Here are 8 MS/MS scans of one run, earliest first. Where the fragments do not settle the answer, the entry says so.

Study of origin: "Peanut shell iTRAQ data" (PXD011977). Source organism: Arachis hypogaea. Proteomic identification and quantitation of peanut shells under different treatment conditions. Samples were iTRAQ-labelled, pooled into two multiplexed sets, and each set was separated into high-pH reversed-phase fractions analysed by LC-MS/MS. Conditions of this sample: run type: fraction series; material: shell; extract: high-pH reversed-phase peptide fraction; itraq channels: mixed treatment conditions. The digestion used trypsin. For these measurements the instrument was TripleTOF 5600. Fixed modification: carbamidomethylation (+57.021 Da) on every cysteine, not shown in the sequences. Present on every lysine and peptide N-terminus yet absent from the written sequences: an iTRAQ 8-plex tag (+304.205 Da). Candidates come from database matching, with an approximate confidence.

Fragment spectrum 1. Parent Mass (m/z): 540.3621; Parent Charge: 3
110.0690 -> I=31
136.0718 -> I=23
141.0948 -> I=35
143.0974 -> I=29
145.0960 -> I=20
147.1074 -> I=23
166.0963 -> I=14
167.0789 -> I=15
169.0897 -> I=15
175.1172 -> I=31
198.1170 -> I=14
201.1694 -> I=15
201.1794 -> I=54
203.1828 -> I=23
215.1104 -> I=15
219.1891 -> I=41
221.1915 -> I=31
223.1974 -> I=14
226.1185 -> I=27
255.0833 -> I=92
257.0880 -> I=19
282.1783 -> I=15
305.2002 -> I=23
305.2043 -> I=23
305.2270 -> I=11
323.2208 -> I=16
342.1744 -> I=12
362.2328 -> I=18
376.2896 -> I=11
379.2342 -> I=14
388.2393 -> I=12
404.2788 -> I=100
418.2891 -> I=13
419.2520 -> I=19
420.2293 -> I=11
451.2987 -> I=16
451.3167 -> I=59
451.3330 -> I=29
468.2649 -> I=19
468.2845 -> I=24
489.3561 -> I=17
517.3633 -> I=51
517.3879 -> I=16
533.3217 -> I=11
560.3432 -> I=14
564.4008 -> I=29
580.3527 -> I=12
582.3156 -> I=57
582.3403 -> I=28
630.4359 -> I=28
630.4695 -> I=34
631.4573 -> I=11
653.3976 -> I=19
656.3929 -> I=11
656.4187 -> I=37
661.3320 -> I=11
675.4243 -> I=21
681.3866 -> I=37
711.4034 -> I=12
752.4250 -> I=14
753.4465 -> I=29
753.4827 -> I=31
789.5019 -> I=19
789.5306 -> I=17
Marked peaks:
- b1, 404.2788
- y1, 451.3167
- b2, 517.3633
- y2, 564.4008
Potential peptides: {"VLLISPQIK": "50%", "VILISPQIK": "50%"}
Observed mass: 1618.064 Da

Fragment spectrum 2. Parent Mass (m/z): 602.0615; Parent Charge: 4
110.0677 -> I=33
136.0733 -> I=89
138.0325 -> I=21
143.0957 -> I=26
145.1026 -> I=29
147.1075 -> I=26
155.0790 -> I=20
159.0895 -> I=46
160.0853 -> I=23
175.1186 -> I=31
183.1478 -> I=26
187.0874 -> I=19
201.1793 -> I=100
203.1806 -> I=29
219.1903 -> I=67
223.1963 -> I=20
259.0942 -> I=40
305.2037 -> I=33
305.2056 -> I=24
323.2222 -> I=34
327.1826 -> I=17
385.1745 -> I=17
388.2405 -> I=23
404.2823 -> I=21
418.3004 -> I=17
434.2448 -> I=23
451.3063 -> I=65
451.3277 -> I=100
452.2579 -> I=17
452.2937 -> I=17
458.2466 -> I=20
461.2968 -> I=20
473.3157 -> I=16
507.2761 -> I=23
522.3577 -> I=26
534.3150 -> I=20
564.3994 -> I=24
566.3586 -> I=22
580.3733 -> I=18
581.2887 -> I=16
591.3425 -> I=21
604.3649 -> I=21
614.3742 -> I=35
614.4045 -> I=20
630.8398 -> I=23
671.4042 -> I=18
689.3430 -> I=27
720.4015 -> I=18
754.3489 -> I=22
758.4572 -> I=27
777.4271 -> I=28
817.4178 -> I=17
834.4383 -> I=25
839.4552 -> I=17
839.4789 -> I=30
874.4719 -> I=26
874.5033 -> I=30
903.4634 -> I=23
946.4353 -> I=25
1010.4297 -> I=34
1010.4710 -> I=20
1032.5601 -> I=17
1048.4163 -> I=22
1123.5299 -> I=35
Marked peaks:
- imm Y, 136.0733
- imm W, 159.0895
- y2, 614.3742
- b7, 1123.5299
- b6, 1010.4297
- b4-CH4SO, 689.3430
- b6-CH4SO, 946.4353
- y3, 671.4042
- b2, 581.2887
Potential peptides: {"M[Oxidation]EGDQEIWAGPLSGYK": "90%"}
Chemical formula: C93[13C]14H165N25[15N]2O33S; Intensity explained: 18%; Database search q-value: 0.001; Observed mass: 2404.217 Da

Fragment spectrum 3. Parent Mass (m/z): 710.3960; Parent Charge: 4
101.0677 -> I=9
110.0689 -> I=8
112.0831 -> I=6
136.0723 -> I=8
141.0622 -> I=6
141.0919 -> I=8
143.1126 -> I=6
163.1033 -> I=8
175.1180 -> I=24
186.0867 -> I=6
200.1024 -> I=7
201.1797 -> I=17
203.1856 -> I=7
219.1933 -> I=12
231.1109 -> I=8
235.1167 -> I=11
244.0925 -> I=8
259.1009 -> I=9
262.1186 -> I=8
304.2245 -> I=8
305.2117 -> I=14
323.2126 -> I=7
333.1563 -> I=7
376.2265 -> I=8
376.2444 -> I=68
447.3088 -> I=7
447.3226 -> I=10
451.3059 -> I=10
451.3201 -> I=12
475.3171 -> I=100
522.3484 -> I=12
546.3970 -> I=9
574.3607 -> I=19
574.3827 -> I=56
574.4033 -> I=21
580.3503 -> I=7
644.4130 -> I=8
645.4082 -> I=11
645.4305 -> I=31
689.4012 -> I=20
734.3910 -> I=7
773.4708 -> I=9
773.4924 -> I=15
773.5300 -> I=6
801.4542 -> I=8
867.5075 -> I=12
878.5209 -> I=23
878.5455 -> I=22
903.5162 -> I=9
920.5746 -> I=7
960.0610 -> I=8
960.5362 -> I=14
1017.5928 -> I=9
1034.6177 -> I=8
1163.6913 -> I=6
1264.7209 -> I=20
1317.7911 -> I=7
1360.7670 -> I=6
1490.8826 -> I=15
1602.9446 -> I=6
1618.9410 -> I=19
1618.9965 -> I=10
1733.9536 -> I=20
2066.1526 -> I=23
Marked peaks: no assignments
Potential peptides: none found
Observed mass: 2837.555 Da

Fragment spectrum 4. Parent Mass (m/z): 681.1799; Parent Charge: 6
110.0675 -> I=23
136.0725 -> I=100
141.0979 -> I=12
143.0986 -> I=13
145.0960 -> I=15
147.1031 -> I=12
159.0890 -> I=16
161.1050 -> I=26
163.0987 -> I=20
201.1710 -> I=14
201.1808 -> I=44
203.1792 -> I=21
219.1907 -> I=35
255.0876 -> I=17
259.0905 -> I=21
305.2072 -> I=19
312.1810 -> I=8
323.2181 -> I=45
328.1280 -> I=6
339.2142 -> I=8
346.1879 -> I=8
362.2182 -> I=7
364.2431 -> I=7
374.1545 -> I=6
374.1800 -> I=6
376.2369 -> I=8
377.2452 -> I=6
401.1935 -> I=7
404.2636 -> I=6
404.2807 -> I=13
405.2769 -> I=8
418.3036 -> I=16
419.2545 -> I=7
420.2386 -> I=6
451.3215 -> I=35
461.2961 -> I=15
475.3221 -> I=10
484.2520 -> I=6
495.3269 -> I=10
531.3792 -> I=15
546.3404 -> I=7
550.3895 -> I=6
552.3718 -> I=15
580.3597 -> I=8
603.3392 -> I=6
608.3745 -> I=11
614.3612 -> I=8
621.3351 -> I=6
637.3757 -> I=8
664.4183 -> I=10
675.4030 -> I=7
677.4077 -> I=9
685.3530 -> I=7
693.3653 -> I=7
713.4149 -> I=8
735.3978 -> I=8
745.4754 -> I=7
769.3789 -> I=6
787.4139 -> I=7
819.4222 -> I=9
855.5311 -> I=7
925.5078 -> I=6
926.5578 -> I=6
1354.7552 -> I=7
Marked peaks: no assignments
Potential peptides: no reliable match
Observed mass: 4081.036 Da

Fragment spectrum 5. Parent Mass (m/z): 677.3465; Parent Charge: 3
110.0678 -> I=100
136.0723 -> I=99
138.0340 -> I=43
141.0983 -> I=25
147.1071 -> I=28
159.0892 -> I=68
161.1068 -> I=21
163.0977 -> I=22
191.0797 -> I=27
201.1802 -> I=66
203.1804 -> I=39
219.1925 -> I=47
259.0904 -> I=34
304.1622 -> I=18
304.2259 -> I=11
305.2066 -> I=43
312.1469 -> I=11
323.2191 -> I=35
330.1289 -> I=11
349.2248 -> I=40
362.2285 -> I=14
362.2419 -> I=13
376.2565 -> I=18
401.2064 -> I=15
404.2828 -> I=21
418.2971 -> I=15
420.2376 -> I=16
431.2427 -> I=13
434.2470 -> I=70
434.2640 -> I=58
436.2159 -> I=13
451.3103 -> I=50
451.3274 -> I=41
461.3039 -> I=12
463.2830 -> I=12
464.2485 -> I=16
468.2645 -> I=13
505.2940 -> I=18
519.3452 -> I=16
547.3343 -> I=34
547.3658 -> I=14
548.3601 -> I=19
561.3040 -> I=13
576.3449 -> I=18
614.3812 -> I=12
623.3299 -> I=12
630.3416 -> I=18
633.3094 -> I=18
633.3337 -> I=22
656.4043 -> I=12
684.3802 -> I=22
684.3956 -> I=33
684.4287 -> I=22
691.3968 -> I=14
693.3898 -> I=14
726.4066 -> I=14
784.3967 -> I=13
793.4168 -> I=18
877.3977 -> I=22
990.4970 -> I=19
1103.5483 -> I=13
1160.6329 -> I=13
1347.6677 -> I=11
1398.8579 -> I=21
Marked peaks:
- imm H, 110.0678
- b1, 434.2470
- imm W, 159.0892
- b2, 547.3343
- b3, 684.3956
- y7, 877.3977
- y5, 633.3094
- y2, 304.1622
- b5++, 464.2485
- a2, 519.3452
- y9, 1103.5483
- a3, 656.4043
Potential peptides: {"EIHWGLLEDSLEER": "95%"}
Chemical formula: C83[13C]7H140N23[15N]O29; Intensity explained: 25%; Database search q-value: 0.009; Observed mass: 2029.018 Da

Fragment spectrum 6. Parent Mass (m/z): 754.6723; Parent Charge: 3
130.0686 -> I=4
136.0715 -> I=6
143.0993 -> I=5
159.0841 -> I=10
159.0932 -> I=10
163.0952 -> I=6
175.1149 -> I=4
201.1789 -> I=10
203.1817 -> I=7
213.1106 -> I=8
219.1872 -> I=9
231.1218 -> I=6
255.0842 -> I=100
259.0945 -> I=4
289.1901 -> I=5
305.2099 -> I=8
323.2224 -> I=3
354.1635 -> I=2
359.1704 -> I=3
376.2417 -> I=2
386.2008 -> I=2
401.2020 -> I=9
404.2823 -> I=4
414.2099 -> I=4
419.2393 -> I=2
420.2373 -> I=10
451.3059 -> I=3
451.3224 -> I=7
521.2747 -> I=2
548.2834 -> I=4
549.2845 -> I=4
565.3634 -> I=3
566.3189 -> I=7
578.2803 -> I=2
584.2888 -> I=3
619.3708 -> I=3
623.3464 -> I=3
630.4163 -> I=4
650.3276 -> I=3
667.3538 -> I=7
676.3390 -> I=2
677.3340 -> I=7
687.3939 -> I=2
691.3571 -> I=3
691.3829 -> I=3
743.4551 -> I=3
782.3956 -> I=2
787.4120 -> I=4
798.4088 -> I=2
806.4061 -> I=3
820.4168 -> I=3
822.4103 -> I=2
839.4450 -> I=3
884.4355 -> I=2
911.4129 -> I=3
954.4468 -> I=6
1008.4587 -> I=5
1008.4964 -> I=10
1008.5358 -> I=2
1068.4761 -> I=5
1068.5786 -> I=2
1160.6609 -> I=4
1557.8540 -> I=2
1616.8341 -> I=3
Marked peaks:
- imm W, 159.0932
- b1, 420.2373
- y8, 1008.4964
- whole tag, 305.2099
- b4, 677.3340
- y5, 667.3538
- y4, 566.3189
- b6, 954.4468
- b7, 1068.4761
- y4-NH3, 549.2845
- y7, 911.4129
- y5-NH3, 650.3276
- y6, 782.3956
Potential peptides: {"DAGEYNNWPEDTPFFR": "99%"}
Chemical formula: C96[13C]7H140N25[15N]O32; Intensity explained: 21%; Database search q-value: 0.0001; Observed mass: 2260.995 Da

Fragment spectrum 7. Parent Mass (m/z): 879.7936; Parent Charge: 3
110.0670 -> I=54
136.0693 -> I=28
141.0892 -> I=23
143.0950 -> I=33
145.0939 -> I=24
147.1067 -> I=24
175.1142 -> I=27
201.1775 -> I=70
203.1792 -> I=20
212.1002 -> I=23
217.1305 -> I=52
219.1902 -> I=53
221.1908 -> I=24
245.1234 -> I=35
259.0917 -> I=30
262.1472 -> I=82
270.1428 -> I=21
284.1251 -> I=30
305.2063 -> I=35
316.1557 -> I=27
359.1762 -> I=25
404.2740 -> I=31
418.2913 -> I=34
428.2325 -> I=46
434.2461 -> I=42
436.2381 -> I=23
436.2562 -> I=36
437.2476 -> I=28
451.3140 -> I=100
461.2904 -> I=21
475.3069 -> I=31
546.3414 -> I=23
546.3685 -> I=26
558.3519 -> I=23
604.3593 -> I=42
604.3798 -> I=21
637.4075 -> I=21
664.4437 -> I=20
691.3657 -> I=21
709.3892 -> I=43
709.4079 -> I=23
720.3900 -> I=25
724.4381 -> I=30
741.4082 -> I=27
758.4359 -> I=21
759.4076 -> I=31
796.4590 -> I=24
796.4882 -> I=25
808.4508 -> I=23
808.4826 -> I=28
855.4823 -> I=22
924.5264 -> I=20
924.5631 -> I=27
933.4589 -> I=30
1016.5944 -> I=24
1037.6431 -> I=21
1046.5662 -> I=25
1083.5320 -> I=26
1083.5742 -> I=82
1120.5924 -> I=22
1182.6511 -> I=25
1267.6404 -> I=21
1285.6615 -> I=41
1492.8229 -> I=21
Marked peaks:
- y1, 451.3140
- b3, 709.3892
- b8, 1285.6615
- y3, 724.4381
- y5, 924.5631
- b4, 808.4508
- y7-NH3++, 546.3414
- b7-H2O, 1120.5924
- b8-H2O, 1267.6404
- y2, 637.4075
- b3-H2O, 691.3657
- y6, 1037.6431
Potential peptides: {"EFQVNESFPFAISLSWK": "99%"}
Chemical formula: C111[13C]14H185N27[15N]2O33; Intensity explained: 19%; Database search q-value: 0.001; Observed mass: 2636.359 Da

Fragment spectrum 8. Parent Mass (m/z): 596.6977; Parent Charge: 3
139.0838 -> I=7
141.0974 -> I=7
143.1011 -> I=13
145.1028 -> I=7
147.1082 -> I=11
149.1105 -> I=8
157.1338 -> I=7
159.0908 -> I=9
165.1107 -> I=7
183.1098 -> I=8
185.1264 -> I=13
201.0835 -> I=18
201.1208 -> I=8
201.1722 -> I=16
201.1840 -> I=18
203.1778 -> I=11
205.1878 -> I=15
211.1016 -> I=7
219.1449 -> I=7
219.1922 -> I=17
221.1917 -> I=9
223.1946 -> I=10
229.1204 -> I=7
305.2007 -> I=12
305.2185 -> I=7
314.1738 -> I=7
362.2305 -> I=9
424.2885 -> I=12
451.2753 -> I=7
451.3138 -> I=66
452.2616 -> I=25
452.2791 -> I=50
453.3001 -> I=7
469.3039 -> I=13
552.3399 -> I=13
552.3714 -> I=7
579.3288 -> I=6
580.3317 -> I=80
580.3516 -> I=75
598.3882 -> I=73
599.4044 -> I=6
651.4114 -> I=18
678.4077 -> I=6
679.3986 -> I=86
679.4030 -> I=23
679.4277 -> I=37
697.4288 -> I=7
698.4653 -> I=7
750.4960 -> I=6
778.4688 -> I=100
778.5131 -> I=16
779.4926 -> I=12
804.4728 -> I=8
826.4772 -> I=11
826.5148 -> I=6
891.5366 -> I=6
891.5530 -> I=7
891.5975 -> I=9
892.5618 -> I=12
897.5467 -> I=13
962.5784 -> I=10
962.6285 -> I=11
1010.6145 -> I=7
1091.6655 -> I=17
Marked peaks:
- b4, 778.4688
- b2, 580.3317
- y2, 598.3882
- y1, 451.3138
- b1, 452.2791
- b3, 679.4030
- int AE, 201.0835
- a3, 651.4114
- y7-H2O, 1091.6655
- int LA, 185.1264
- y5, 897.5467
- a2, 552.3399
- a1, 424.2885
- y4, 826.4772
- b6, 962.5784
- b5, 891.5530
- y6, 1010.6145
- int LA-CO, 157.1338
Potential peptides: {"FQVVLAEVFK": "99%"}
Chemical formula: C72[13C]14H138N18[15N]2O20; Intensity explained: 47%; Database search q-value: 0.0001; Protein match: glutathione transferase (Ahy_B02g059269, A0A445AGE9); Observed mass: 1787.071 Da